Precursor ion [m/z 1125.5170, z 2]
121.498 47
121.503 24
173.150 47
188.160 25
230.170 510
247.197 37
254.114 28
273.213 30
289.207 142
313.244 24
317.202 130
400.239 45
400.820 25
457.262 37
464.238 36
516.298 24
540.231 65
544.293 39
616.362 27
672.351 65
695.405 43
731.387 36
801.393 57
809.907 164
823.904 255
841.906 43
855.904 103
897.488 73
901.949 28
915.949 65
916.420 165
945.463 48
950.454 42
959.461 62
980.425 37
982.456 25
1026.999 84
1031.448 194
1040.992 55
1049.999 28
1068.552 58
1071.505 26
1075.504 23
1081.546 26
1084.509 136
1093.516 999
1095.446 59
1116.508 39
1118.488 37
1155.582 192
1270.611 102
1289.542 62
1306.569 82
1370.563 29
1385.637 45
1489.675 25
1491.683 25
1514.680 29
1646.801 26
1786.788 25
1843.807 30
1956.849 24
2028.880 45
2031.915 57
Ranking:
1) (tmt)-SM(ox)GSQEDDSGNK(tmt)PSSYS, 0.99
Modified residues: a TMT 6/10/11-plex tag on the N-terminus, oxidation on M2 and a TMT 6/10/11-plex tag on K12; Chemical formula: C85[13C]8H146N22[15N]2O38S; Precursor error: +1.5 ppm; Share of listed intensity explained: 65%; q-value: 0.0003; Order not shown by the fragments: G3-Q5, G10-N11, P13-S17
Ion assignments: 540.231: y5, 897.488: y6 +K(tmt), 1068.552: y8 +GN, 1155.582: y9 +S, 1270.611: y10 +D, 1385.637: y11 +D, 1514.680: y12 +E, 1786.788: y15 +GSQ, 317.202: b1 +(tmt)-S, 464.238: b2 +M(ox), 980.425: b7, 1095.446: b8 +D, 855.904: b12²⁺, 400.239: b2-CH4SO, 457.262: b3-CH4SO, 544.293: b4-CH4SO, 672.351: b5-CH4SO, 801.393: b6-CH4SO, 916.420: b7-CH4SO, 1031.448: b8-CH4SO, 1289.542: b11-CH4SO, 1646.801: b12-CH4SO, 982.456: b15-H2O²⁺, 289.207: a1, 1093.516: precursor-CH4SO²⁺, 1116.508: precursor-H2O²⁺, 616.362: SGNK(tmt) internal, 230.170: whole tag

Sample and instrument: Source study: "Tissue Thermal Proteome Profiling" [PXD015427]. Biological source: Rattus norvegicus. Peptides were generated by digestion with trypsin. Fragmentation by HCD; spectra measured on Q Exactive.